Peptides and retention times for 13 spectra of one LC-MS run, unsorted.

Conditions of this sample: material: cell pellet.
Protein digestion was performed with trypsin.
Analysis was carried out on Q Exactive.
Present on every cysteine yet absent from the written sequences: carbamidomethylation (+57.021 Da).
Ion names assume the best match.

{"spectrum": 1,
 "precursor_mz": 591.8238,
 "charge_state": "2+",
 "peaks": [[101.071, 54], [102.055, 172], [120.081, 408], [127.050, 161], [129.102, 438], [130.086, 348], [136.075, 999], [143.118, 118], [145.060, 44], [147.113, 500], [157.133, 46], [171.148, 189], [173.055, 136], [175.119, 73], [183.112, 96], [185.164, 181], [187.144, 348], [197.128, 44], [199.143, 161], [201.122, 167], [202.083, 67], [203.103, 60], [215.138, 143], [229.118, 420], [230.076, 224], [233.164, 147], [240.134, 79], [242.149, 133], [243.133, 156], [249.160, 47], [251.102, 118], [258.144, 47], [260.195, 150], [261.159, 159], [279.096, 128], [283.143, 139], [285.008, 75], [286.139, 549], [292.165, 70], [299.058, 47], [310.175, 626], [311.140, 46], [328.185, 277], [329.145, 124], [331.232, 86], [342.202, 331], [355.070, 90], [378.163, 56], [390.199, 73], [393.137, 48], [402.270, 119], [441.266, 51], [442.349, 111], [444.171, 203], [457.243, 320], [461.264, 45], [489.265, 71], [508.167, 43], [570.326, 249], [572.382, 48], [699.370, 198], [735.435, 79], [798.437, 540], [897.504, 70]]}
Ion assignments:
102.055: immonium E
120.081: immonium F
129.102: y1-H2O
130.086: y1-NH3
136.075: immonium Y
145.060: a2
147.113: y1
171.148: internal VV-CO
173.055: b2
199.143: internal VV
201.122: internal DI-CO
215.138: internal EL-CO
229.118: internal DI
233.164: internal LF-CO
243.133: internal EL
258.144: a3
261.159: internal LF
283.143: internal FY-CO
286.139: b3
292.165: y2-H2O
310.175: y2
311.140: internal FY
328.185: internal DIV
342.202: internal VEL
390.199: internal ELF
441.266: internal IVVE
457.243: y3
570.326: y4
699.370: y5
798.437: y6
897.504: y7
First choice: GDIVVELFYK (very high)
Likely interfering peptide: NDVDYVVTEYGIAALK, 3+, precursor 590.64. Ions: b2 230.076, y2 260.195, b3 329.145, y3 331.232, y4 402.270, b4 444.171, y7 735.435
Retention time: 69.1 min

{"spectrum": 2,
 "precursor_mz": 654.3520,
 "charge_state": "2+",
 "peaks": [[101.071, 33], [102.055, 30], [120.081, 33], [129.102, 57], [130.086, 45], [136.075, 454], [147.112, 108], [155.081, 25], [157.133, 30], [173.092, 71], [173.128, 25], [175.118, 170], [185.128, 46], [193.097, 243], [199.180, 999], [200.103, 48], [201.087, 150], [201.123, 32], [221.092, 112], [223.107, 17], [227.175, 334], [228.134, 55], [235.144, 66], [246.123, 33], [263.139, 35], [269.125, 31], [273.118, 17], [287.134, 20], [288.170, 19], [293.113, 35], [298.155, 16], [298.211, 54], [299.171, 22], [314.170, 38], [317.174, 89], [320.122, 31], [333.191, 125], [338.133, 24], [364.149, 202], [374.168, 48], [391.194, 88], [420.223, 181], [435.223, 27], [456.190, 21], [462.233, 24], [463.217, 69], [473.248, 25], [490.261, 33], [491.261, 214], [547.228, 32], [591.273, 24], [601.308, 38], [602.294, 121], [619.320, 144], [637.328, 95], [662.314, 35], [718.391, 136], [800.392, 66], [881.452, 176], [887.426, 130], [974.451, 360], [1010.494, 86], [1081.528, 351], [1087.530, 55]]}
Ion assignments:
101.071: immonium Q
102.055: immonium E
129.102: y1-H2O
130.086: y1-NH3
136.075: immonium Y
147.112: y1
157.133: internal IA-CO
173.092: internal AE-CO
185.128: internal IA
199.180: a2
200.103: internal QA
201.087: internal AE
227.175: b2
228.134: internal VQ
235.144: internal YV-CO
263.139: internal YV
269.125: internal QAS-H2O
287.134: internal QAS
293.113: internal EY
298.211: b3
299.171: internal VQA
314.170: internal IAE
333.191: y2
364.149: internal AEY
420.223: y3
462.233: internal YVQA
463.217: internal AEYV
473.248: y4-H2O
491.261: y4
601.308: y5-H2O
602.294: y5-NH3
619.320: y5
718.391: y6
881.452: y7
1010.494: y8
1081.528: y9
First choice: LIAEYVQASWK (very high)
Likely interfering peptide: GYISSYFVTDR, 2+, precursor 654.32. Ions: y1 175.118, b2 221.092, y3 391.194, y4 490.261, y5 637.328, y6 800.392, y7 887.426, y8 974.451
Retention time: 56.2 min

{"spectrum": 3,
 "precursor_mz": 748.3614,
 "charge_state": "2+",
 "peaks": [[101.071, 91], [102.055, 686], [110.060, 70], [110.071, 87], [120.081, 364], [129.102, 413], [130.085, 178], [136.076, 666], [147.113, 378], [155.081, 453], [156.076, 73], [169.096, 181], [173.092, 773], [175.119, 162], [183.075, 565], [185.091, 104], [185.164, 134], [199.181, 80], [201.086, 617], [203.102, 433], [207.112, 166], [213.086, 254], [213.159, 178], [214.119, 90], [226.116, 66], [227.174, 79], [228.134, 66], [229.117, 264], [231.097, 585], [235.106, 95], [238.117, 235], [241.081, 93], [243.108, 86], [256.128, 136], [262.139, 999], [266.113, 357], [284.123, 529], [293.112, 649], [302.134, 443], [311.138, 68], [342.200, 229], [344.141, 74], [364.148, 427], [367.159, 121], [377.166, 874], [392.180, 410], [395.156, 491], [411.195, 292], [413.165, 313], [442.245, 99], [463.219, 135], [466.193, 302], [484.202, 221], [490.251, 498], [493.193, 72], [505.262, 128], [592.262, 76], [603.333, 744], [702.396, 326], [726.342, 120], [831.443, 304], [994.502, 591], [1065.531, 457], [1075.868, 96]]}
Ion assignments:
102.055: a1
129.102: y1-H2O
130.085: y1-NH3
136.076: immonium Y
147.113: y1
173.092: a2
183.075: b2-H2O
185.164: internal VL-CO
199.181: internal LI-CO
201.086: b2
203.102: internal TE-CO
207.112: internal AY-CO
213.086: internal TE-H2O
213.159: internal VL
227.174: internal LI
229.117: internal EV
231.097: internal TE
235.106: internal AY
262.139: y2
284.123: b3-H2O
293.112: internal YE
302.134: b3
342.200: internal EVL
364.148: internal EAY
377.166: y3
392.180: internal YEV
413.165: b4-H2O
463.219: internal AYEV
484.202: b5-H2O
490.251: y4
493.193: internal EAYE
505.262: internal YEVL
603.333: y5
702.396: y6
831.443: y7
994.502: y8
1065.531: y9
First choice: EATEAYEVLIDDK (very high)
Retention time: 56.4 min

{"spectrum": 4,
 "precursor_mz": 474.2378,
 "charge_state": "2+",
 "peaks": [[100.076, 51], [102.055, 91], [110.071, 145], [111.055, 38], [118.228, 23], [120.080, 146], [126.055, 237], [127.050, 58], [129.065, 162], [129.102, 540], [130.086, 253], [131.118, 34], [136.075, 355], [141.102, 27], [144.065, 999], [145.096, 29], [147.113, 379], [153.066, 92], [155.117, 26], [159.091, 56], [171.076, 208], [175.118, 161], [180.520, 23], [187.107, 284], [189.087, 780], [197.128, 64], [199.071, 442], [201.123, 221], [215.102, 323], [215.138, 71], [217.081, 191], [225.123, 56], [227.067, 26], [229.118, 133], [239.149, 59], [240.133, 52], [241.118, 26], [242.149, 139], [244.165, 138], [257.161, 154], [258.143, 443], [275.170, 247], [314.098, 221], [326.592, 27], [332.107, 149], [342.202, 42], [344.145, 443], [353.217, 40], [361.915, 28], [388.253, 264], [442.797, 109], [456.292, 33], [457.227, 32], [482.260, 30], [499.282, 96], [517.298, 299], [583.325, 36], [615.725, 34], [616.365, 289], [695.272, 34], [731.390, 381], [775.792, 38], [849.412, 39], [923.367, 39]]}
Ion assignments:
102.055: immonium E
129.102: y1-H2O
130.086: y1-NH3
147.113: y1
187.107: internal DV-CO
189.087: a2
199.071: b2-H2O
201.123: internal VE-CO
215.102: internal DV
217.081: b2
229.118: internal VE
242.149: internal LQ
257.161: y2-H2O
258.143: y2-NH3
275.170: y2
314.098: b3-H2O
332.107: b3
342.202: internal VEL
344.145: internal DVE
388.253: y3
457.227: internal DVEL
499.282: y4-H2O
517.298: y4
616.365: y5
731.390: y6
First choice: DTDVELQK (very high)
Retention time: 29.4 min

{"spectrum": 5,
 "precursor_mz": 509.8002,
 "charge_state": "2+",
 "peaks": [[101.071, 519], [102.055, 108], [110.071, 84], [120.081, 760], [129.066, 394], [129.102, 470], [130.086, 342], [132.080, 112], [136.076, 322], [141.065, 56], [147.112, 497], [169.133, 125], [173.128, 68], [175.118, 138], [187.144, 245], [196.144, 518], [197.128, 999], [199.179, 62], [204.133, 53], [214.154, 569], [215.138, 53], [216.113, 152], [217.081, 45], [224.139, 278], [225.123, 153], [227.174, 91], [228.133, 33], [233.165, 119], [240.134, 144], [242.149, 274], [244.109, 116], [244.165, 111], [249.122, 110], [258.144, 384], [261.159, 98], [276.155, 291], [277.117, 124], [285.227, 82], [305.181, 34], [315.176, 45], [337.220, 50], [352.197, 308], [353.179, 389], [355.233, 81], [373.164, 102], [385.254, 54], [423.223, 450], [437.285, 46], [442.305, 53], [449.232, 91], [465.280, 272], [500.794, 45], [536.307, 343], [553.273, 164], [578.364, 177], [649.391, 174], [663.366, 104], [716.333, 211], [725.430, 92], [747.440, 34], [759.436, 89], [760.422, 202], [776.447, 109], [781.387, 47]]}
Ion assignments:
101.071: a1
102.055: immonium E
120.081: immonium F
129.102: y1-H2O
130.086: y1-NH3
147.112: y1
199.179: internal IL-CO
214.154: a2
224.139: b2-H2O
225.123: b2-NH3
227.174: internal IL
233.165: internal LF-CO
242.149: b2
249.122: internal FE-CO
258.144: y2-H2O
261.159: internal LF
276.155: y2
277.117: internal FE
352.197: b3-H2O
353.179: b3-NH3
355.233: internal IQI
423.223: y3
465.280: b4-H2O
500.794: precursor-H2O²⁺
536.307: y4
578.364: b5-H2O
649.391: y5
725.430: b6-H2O
759.436: y6-H2O
760.422: y6-NH3
First choice: QIQILFEK (very high)
Likely interfering peptide: GWLTLGSTGK, 2+, precursor 510.28. Ions: y2 204.133, b2 244.109, y3 305.181, y5 449.232, y7 663.366, y8 776.447
Retention time: 54.4 min

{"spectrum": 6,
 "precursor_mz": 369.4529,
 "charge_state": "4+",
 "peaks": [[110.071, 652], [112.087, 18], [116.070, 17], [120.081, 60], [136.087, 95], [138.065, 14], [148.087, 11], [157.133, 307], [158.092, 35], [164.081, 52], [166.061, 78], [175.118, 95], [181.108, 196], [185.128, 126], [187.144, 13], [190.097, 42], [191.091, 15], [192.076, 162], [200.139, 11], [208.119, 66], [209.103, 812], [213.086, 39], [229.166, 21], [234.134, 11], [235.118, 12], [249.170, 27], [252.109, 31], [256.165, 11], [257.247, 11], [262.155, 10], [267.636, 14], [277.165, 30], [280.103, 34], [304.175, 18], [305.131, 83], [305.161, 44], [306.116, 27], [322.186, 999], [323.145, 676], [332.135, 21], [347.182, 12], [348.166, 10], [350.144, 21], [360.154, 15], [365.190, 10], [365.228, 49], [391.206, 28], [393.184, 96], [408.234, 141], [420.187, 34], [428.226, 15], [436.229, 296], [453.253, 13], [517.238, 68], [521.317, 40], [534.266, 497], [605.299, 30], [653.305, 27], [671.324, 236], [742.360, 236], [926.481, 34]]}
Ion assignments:
110.071: immonium H
112.087: immonium R-NH3
120.081: immonium F
157.133: internal IA-CO
158.092: y1-NH3
175.118: y1
181.108: a2
185.128: internal IA
191.091: b2-H2O
209.103: b2
213.086: internal PD
235.118: internal HP
252.109: internal HN
256.165: internal AIA
267.636: y4²⁺
304.175: y2-H2O
305.131: b3-H2O
305.161: y2-NH3
306.116: b3-NH3
322.186: y2
323.145: b3
350.144: internal HPD
360.154: internal PDF
365.190: internal HNL
408.234: a4
420.187: y3-NH3
428.226: y7²⁺
436.229: b4
517.238: y4-NH3
534.266: y4
671.324: y5
742.360: y6
926.481: y8
First choice: AHNLIAIAHPDFR (very high)
Retention time: 43.5 min

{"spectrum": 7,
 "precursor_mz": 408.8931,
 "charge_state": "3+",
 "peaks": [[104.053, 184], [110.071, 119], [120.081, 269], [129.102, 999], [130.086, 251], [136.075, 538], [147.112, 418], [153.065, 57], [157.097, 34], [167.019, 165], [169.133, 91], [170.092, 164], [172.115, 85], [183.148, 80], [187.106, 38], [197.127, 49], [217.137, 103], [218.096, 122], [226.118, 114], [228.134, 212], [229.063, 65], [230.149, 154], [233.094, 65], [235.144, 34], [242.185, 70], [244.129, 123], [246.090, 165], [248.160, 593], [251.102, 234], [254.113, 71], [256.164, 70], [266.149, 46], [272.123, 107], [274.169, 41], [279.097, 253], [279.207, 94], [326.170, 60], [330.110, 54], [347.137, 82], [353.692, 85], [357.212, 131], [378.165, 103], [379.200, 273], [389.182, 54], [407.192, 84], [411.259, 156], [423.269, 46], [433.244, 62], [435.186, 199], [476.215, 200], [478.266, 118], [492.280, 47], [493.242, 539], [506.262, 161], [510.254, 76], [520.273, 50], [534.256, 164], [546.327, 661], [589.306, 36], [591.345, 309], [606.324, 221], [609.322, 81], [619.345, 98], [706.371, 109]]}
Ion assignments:
104.053: immonium M
129.102: y1-H2O
130.086: y1-NH3
136.075: immonium Y
147.112: y1
230.149: y2-H2O
242.185: b2
248.160: y2
347.137: internal NMT
357.212: b3
378.165: internal DYV
379.200: y3
407.192: internal KDY
476.215: y4-NH3
492.280: a4
493.242: y4
506.262: internal KDYV
520.273: b4
591.345: a5
606.324: y5
619.345: b5
First choice: IKDYVINMTK (very high)
Retention time: 39.3 min

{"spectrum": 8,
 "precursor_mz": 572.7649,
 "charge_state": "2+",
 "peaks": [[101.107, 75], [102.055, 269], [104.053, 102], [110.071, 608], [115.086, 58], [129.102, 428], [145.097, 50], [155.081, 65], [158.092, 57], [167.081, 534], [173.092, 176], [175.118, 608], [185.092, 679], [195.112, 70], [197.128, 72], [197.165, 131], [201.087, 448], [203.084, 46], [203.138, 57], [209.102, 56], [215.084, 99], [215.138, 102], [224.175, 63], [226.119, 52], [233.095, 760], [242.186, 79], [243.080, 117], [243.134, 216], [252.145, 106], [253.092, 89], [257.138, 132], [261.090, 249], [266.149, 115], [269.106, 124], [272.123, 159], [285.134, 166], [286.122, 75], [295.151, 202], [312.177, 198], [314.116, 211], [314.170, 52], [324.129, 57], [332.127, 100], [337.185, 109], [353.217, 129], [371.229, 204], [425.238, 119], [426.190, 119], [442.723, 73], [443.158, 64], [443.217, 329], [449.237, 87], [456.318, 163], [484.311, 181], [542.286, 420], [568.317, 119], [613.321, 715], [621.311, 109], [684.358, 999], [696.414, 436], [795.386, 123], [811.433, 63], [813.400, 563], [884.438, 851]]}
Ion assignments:
102.055: a1
104.053: immonium M
110.071: immonium H
158.092: y1-NH3
173.092: internal AE-CO
175.118: y1
201.087: internal AE
203.084: internal MA
233.095: a2
243.080: b2-H2O
261.090: b2
269.106: internal MH
272.123: internal AEA
295.151: y2-NH3
312.177: y2
314.116: b3-H2O
332.127: b3
426.190: y3-NH3
442.723: y8²⁺
443.158: b4-H2O
443.217: y3
542.286: y4
613.321: y5
684.358: y6
795.386: y7-H2O
813.400: y7
884.438: y8
First choice: EMAEAAVMHR (very high)
Retention time: 30.6 min

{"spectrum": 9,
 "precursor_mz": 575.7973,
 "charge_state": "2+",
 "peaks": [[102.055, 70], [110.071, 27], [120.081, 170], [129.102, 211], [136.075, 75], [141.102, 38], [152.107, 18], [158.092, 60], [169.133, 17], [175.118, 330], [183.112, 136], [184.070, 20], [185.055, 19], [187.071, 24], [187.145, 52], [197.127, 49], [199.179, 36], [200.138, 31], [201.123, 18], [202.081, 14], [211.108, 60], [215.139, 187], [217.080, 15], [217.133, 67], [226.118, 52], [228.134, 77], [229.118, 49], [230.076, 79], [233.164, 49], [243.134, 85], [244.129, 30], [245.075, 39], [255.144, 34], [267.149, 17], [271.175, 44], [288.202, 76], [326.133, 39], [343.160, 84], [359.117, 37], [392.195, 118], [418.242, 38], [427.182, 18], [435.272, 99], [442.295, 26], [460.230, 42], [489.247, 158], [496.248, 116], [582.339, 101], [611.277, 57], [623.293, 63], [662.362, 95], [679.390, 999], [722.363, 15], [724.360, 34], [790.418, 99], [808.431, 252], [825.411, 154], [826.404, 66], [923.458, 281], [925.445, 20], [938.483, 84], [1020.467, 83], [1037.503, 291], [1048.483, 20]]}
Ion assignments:
102.055: immonium E
120.081: immonium F
158.092: y1-NH3
175.118: y1
200.138: a2
202.081: internal ND-CO
211.108: b2-NH3
217.080: internal DE-CO
228.134: b2
230.076: internal ND
245.075: internal DE
271.175: y2-NH3
288.202: y2
326.133: b3-NH3
343.160: b3
359.117: internal NDE
392.195: internal PFF
418.242: y3-NH3
435.272: y3
582.339: y4
662.362: y5-NH3
679.390: y5
790.418: y6-H2O
808.431: y6
923.458: y7
1020.467: y8-NH3
1037.503: y8
First choice: INDEPFFIR (very high)
Likely interfering peptide: LEIDADKITLDSSFR, 3+, precursor 574.97. Ions: b2 243.134, y4 496.248, y5 611.277, y6 724.360, y7 825.411
Retention time: 58.7 min

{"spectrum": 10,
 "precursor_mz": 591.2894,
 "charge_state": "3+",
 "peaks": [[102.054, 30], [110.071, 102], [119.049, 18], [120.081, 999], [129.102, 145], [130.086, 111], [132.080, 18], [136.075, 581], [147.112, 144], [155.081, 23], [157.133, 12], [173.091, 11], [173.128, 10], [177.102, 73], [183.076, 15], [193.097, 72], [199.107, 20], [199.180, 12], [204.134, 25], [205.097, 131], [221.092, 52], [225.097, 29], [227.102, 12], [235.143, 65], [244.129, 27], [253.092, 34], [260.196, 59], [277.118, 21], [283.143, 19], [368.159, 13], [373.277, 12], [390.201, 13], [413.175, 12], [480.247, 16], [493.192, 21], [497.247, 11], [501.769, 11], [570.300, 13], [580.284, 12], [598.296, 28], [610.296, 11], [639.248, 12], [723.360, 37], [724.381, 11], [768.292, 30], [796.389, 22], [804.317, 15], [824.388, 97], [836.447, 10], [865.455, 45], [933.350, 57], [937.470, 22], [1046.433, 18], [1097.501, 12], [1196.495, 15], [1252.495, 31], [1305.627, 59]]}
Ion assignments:
102.054: immonium E
110.071: immonium H
120.081: immonium F
129.102: y1-H2O
130.086: y1-NH3
136.075: immonium Y
147.112: y1
177.102: a2
193.097: internal GY-CO
205.097: b2
221.092: internal GY
225.097: internal HS
253.092: internal DH
260.196: y2
277.118: internal EF
368.159: b3
373.277: y3
390.201: internal FEL
493.192: internal SEFE
501.769: y8²⁺
865.455: y7
1305.627: y11
First choice: FGYVSTDHSEFELIK (very high)
Likely interfering peptide: REPNTPEILSGVFEGK, 3+, precursor 591.64. Ions: y2 204.134, y4 480.247, b4 497.247, b5 598.296, y7 723.360, b7 824.388, y8 836.447, b8 937.470
Retention time: 56.7 min

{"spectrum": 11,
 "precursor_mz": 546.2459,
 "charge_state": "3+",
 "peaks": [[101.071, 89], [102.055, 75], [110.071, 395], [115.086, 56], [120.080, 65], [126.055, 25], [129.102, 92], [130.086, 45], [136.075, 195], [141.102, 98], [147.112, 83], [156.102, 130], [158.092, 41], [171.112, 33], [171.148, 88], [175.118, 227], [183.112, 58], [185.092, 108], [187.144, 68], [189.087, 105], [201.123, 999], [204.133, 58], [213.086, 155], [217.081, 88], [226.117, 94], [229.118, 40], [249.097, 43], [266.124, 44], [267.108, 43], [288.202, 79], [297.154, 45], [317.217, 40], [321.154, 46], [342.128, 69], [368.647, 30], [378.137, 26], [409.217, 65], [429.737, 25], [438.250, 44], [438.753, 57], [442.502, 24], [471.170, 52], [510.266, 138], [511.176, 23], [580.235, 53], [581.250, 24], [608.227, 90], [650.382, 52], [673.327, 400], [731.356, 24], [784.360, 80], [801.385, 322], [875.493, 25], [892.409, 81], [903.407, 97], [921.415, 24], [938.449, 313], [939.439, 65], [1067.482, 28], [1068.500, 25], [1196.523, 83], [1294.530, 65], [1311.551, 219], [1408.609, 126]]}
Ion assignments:
101.071: immonium Q
102.055: immonium E
110.071: immonium H
136.075: immonium Y
158.092: y1-NH3
175.118: y1
185.092: internal PD-CO
201.123: a2
213.086: internal PD
229.118: b2
249.097: internal EH-H2O
266.124: internal HQ
267.108: internal EH
321.154: y2-NH3
342.128: internal PDE
409.217: y3
471.170: internal PDEE
510.266: y4
511.176: internal DEEH
608.227: internal PDEEH
673.327: y5
784.360: y6-NH3
801.385: y6
921.415: y7-NH3
938.449: y7
1067.482: y8
1196.523: y9
1294.530: y10-NH3
1311.551: y10
1408.609: y11
First choice: DIPDEEHQYTAYR (very high)
Retention time: 39.9 min

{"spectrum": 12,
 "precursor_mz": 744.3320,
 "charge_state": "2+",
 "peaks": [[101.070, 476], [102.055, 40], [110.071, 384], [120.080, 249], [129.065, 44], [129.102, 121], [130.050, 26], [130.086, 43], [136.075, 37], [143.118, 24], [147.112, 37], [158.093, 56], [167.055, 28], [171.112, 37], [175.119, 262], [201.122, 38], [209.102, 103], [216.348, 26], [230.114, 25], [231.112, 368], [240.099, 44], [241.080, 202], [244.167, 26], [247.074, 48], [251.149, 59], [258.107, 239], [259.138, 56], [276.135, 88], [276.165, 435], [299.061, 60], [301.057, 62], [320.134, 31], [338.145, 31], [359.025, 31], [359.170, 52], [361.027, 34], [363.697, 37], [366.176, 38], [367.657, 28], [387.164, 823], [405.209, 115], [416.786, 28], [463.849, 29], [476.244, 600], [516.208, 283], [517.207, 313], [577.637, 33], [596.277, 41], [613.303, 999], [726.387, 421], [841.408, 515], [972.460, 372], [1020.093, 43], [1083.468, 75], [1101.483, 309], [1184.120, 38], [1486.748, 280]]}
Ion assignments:
101.070: immonium Q
102.055: immonium E
110.071: immonium H
120.080: immonium F
158.093: y1-NH3
175.119: y1
209.102: internal HA
230.114: internal QE-CO
231.112: a2
240.099: internal QE-H2O
247.074: internal MD
251.149: internal IH
258.107: internal QE
259.138: y2-NH3
276.135: internal FQ
276.165: y2
320.134: internal HAE-H2O
338.145: internal HAE
359.170: a3
363.697: y6²⁺
366.176: internal DIH
387.164: b3
405.209: y3
476.244: y4
516.208: b4
596.277: y5-NH3
613.303: y5
726.387: y6
841.408: y7
972.460: y8
1083.468: b9
1101.483: y9
First choice: [-17.0265]-QFQEMDIHAETR (very high)
Retention time: 53.4 min

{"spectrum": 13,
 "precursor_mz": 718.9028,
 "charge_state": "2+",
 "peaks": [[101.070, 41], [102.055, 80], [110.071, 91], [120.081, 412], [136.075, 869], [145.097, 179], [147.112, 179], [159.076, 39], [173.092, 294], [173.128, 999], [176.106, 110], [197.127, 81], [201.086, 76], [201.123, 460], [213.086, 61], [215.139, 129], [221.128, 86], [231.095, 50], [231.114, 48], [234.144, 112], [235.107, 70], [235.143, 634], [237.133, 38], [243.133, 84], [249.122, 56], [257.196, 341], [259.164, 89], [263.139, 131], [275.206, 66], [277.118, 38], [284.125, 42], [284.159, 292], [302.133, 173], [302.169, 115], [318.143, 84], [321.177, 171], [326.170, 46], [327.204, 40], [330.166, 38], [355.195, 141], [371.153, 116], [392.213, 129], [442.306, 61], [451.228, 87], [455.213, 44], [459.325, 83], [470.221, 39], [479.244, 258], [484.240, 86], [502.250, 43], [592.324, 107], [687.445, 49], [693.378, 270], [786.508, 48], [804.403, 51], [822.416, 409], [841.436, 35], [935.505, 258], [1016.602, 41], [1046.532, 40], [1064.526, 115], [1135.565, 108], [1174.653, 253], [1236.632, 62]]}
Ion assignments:
102.055: immonium E
136.075: immonium Y
147.112: y1
235.143: a2
257.196: y2-H2O
263.139: b2
275.206: y2
284.125: internal ATE-H2O
302.133: internal ATE
330.166: internal TEV
442.306: y4-NH3
459.325: y4
687.445: y6
786.508: y7
1016.602: y9
1174.653: y11
First choice: YVSATEVIDALKK (very high)
Likely interfering peptide: SLTAEIETLSASSK, 2+, precursor 718.88. Ions: b2 201.123, y2 234.144, b3 302.169, y3 321.177, y4 392.213, y5 479.244, b5 502.250, y6 592.324, y7 693.378, y8 822.416, y9 935.505, y12 1236.632
Retention time: 57.1 min